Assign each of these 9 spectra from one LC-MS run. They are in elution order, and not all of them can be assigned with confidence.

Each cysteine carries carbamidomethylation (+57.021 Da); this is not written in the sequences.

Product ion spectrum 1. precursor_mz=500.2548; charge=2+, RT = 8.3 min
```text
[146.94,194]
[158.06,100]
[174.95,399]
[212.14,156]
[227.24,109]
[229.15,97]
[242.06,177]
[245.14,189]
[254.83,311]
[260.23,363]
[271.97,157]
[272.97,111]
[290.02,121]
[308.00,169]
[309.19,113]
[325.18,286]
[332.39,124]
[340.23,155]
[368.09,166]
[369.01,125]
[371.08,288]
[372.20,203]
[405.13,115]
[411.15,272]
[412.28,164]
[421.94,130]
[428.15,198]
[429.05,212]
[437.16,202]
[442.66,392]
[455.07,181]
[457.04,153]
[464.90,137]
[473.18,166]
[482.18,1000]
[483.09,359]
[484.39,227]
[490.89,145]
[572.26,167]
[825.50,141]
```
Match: none found

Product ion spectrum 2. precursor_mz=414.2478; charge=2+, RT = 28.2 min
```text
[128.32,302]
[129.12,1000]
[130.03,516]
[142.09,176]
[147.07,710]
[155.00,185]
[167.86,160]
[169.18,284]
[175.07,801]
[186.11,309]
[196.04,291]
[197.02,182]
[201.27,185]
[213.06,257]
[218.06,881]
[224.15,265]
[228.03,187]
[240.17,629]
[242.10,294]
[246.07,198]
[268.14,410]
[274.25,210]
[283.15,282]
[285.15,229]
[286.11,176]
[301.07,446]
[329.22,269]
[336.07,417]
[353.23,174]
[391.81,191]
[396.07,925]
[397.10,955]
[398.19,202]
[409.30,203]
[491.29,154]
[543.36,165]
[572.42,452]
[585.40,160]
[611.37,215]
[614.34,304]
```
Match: no reliable match

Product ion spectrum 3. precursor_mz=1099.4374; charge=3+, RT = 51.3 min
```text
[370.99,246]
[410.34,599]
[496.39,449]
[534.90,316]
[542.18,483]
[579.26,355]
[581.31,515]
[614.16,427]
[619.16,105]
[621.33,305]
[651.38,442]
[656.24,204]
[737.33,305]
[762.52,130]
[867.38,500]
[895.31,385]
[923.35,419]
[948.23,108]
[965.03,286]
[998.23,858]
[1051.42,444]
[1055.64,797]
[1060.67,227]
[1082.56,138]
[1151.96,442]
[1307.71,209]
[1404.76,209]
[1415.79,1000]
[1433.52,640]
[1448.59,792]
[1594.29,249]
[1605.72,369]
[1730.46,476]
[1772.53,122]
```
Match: not identified

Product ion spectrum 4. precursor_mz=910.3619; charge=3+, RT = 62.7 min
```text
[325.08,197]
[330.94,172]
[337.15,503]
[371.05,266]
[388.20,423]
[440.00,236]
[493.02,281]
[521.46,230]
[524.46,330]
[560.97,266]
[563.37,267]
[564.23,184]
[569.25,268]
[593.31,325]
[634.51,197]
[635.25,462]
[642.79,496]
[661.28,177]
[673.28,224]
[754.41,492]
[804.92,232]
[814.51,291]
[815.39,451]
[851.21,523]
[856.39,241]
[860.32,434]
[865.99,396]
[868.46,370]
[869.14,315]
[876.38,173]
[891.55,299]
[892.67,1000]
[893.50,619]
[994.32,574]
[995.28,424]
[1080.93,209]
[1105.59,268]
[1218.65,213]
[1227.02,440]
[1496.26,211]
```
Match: none found

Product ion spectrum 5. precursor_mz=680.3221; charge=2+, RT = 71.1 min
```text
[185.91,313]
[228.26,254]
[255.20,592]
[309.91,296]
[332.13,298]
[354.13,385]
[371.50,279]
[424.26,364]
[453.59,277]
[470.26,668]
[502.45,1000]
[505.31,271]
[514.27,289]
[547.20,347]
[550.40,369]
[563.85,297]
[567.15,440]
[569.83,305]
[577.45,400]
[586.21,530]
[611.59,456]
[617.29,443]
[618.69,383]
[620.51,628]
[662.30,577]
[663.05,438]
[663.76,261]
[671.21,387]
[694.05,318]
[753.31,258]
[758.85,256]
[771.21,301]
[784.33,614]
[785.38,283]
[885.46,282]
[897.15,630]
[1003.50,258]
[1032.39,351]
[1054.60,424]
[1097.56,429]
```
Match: no reliable match

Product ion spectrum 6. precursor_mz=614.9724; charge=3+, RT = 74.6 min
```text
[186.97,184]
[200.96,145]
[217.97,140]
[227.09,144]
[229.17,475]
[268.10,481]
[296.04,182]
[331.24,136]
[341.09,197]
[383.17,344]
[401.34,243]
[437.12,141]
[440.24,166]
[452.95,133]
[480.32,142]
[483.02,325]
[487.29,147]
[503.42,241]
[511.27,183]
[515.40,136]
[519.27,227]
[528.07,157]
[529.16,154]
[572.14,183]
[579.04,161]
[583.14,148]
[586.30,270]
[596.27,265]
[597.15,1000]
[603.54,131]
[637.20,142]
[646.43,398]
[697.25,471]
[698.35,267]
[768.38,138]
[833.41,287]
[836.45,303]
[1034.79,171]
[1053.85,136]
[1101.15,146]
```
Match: no reliable match

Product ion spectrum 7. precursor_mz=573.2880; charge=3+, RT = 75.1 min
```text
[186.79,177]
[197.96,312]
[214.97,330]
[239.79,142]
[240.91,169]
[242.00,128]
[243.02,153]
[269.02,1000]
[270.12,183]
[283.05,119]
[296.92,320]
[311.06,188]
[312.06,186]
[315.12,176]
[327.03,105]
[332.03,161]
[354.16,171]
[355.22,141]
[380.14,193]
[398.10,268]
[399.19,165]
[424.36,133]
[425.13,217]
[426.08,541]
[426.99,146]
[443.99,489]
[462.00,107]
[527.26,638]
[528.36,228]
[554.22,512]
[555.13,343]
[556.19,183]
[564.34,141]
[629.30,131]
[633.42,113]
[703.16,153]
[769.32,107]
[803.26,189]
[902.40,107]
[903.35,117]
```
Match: no reliable match

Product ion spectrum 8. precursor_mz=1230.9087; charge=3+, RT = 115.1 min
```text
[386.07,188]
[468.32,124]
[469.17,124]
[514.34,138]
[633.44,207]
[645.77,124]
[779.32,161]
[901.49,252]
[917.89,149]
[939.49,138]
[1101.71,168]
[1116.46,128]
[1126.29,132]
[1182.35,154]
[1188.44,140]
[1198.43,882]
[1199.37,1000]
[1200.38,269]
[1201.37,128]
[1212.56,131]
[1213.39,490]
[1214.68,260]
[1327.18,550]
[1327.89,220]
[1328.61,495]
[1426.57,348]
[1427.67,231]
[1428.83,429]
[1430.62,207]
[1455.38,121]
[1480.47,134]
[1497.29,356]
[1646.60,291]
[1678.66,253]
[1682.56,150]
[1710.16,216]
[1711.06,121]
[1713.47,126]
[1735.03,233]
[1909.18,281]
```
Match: no confident match

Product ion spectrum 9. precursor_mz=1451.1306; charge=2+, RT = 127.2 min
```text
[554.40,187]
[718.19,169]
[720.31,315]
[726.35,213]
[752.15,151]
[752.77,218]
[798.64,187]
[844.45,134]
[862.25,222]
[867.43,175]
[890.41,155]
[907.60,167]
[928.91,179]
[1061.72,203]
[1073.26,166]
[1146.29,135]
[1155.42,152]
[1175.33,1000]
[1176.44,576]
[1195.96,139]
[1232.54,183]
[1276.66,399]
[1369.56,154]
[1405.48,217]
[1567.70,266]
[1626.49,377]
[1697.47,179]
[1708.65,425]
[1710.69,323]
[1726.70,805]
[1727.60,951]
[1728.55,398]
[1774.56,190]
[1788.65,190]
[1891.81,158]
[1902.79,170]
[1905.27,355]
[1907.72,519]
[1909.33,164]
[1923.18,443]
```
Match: no confident match

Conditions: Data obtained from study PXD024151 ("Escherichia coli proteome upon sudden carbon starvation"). Organism of origin: Escherichia coli. The study compares the proteome of Escherichia coli in exponential growth in LB with cells that were suddenly shifted to carbon-free M9 salts for 4 hours. Each condition has two biological replicates, analysed label-free. The proteins had been digested by trypsin. Recorded with CID fragmentation (instrument: LTQ Orbitrap Elite). The fragment scans are low resolution (about ±0.5 m/z).